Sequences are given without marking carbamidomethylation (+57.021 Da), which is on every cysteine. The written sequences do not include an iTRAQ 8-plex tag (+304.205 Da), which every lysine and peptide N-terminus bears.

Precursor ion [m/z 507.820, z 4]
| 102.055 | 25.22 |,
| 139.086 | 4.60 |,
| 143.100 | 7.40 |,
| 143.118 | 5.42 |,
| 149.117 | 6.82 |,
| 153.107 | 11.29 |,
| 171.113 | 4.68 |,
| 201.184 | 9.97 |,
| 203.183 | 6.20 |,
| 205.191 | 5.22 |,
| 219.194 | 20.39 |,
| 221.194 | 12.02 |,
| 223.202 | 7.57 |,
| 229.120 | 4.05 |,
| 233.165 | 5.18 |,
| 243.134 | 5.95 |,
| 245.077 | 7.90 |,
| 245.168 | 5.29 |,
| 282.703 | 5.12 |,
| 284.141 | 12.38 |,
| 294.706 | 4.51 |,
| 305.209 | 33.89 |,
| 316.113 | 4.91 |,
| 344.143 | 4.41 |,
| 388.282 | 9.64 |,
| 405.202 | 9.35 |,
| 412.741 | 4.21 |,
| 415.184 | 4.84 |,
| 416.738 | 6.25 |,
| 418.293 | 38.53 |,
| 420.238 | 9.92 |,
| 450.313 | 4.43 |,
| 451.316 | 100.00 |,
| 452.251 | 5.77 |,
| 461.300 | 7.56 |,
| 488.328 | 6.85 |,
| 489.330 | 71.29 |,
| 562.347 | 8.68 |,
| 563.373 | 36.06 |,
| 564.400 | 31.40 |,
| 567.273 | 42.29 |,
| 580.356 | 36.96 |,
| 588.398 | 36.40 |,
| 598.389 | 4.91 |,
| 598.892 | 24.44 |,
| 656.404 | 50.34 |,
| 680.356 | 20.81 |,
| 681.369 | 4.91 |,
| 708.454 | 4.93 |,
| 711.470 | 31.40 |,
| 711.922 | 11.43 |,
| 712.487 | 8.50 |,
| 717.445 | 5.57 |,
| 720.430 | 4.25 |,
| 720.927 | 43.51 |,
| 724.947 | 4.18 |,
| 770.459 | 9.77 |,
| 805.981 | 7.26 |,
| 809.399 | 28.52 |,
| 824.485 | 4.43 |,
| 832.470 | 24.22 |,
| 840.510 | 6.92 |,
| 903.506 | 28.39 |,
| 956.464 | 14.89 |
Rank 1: IAVEDALKEK
P(correct): 0.99
Formula: C70[13C]21H158N21[15N]3O26
Calculated monoisotopic mass: 2027.2395 Da
Share of listed intensity explained: 60%
Bond coverage: 8 of 9
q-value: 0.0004
Protein match: Valine--tRNA ligase, mitochondrial (PHATRDRAFT_43016, B7FQC5)
Position in protein: 427-436
Annotation: 451.316 [y1], 489.330 [b2], 656.404 [y6(2+)], 720.927 [y7(2+)], 418.293 [b1], 580.356 [y2], 588.398 [b3], 563.373 [y4(2+)], 305.209 [whole tag], 903.506 [b6], 102.055 [imm E], 598.892 [y5(2+)], 832.470 [b5], 711.922 [y7-H2O(2+)], 770.459 [y8(2+)], 562.347 [y2-H2O], 245.077 [internal-ED], 805.981 [y9(2+)], 717.445 [b4], 143.118 [internal-AV-CO], 316.113 [internal-EDA], 171.113 [internal-AV], 344.143 [internal-VED], 724.947 [b8(2+)]

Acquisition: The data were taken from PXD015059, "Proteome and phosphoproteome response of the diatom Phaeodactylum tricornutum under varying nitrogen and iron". Species of origin: Phaeodactylum tricornutum. Sample details: material: cells. The enzyme used for digestion was trypsin. Analysis was carried out on LTQ Orbitrap Velos.